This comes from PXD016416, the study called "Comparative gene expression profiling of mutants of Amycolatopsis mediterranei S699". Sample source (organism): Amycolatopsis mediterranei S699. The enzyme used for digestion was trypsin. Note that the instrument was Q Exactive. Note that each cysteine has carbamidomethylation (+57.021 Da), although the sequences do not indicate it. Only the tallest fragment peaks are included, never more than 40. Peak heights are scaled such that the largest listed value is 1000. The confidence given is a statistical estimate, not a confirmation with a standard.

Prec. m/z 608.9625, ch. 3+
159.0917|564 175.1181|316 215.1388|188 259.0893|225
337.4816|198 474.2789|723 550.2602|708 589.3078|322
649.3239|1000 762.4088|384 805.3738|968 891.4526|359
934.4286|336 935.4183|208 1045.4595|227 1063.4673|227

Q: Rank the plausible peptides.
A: {"TRYEVLEESEDWLR": "99%"}

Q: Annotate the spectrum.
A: Imm-W = 159.0917, y1 = 175.1181, int. EE = 259.0893, y3 = 474.2789, b4 = 550.2602, y4 = 589.3078, b5 = 649.3239, b6 = 762.4088, y6 = 805.3738, b7 = 891.4526, y7 = 934.4286, y8-H2O = 1045.4595, y8 = 1063.4673

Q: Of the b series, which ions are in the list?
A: b4, b5, b6 and b7.

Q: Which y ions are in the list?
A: y1, y3, y4, y6, y7 and y8.

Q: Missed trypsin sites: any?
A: n = 1; after R2.